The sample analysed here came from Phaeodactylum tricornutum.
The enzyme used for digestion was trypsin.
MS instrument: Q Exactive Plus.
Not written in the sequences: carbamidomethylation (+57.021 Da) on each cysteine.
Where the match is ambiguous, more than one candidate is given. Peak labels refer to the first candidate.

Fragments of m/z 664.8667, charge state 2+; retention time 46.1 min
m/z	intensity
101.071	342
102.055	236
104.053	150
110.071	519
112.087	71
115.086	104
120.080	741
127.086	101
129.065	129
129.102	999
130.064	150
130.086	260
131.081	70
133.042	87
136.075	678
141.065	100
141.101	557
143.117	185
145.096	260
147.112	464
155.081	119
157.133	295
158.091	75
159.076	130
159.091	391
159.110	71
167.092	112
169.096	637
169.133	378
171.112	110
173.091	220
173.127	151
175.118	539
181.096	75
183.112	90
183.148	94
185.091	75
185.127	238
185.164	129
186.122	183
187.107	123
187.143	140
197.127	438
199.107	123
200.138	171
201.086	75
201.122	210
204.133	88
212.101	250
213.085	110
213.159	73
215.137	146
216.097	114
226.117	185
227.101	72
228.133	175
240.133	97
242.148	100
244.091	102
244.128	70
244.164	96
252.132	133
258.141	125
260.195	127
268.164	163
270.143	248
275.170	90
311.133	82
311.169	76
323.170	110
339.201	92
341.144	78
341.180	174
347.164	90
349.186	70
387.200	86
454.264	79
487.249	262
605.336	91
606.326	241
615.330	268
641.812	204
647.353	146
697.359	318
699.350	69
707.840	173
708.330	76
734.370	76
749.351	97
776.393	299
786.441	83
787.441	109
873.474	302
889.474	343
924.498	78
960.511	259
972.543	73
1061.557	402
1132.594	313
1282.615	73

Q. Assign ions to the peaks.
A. 147.112 = y1 +K, 260.195 = y2 +I, 647.353 = y5 +NCL, 776.393 = y6 +E, 889.474 = y7 +L, 960.511 = y8 +A, 1061.557 = y9 +T, 1132.594 = y10 +A, 615.330 = y11^2+ +P, 197.127 = b2 +VP, 268.164 = b3 +A, 129.102 = y1-H2O, 130.086 = y1-NH3, 606.326 = y11-H2O^2+, 169.133 = a2, 226.117 = internal-ATA-H2O, 244.128 = internal-ATA, 252.132 = internal-PAT-H2O, 270.143 = internal-PAT, 341.180 = internal-PATA, 454.264 = internal-PATAL, 102.055 = Imm-E, 133.042 = Imm-C(cam)

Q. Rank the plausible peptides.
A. VPATALENCLIK - confident, 99%

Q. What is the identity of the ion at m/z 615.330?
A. The peak at m/z 615.330 comes from y11^2+, that is, the last 11 residues (PATALENCLIK), charge 2+.

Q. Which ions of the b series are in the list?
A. b2 and b3.